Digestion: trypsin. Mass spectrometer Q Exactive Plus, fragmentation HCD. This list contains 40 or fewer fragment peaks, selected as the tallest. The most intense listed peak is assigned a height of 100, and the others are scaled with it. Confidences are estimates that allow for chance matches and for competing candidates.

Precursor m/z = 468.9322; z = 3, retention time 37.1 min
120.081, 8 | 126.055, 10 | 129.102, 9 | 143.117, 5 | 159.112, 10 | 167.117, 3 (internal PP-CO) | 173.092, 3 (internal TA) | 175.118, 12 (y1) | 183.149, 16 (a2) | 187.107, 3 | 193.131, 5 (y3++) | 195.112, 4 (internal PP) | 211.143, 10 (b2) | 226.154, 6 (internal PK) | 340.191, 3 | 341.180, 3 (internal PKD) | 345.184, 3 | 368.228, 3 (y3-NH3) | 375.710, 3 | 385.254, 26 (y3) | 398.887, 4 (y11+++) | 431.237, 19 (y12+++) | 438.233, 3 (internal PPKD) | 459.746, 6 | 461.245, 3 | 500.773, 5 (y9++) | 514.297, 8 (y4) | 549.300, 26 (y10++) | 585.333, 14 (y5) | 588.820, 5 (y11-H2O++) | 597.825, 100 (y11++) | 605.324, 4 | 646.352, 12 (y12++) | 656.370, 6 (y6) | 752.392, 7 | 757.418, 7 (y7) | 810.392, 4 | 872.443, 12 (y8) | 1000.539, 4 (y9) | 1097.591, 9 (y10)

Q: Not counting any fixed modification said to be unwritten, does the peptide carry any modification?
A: No, nothing to report.

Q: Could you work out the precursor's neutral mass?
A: 1403.775 Da [(m/z − 1.00728) × 3].

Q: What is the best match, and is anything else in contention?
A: IPPPKDTAAEPLR (99%)